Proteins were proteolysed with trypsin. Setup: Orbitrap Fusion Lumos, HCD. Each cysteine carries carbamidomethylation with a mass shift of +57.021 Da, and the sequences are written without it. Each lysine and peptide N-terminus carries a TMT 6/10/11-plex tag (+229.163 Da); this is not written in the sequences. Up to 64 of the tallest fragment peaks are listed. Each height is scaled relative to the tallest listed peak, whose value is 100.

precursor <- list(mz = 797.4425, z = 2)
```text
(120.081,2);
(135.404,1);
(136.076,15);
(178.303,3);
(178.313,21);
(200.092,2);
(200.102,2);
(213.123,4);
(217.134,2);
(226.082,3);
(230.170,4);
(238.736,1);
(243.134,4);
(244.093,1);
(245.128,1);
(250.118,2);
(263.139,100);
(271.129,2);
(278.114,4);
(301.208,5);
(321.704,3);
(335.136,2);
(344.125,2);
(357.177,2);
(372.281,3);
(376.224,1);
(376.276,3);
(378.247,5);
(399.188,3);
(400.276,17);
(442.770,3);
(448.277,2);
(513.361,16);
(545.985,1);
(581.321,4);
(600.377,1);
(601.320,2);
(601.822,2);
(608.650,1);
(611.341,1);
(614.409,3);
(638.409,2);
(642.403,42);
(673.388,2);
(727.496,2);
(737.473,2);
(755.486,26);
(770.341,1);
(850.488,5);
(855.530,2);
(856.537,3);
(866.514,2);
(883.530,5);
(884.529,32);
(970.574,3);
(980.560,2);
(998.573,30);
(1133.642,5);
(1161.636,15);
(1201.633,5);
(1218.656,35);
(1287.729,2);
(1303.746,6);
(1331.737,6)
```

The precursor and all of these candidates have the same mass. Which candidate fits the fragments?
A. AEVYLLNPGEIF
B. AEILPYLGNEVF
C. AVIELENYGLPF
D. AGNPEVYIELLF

AVIELENYGLPF, option C. How many b and y ions match? 1 for A, 1 for B, 12 for C and 1 for D.

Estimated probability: 99%
Matched peaks: immonium F 120.081; immonium Y 136.076; internal-EN-H2O 226.082; intact tag 230.170; internal-IE 243.134; internal-EN 244.093; y2-H2O 245.128; internal-NY-CO 250.118; y2 263.139; internal-NY 278.114; b1 301.208; internal-NYG 335.136; internal-LEN 357.177; a2 372.281; y3 376.224; b2 400.276; b3 513.361; a4 614.409; b4 642.403; a5 727.496; b5-H2O 737.473; b5 755.486; a6 856.537; b6-H2O 866.514; b6 884.529; a7 970.574; b7-H2O 980.560; b7 998.573; a8 1133.642; b8 1161.636; b9-NH3 1201.633; b9 1218.656; a10 1303.746; b10 1331.737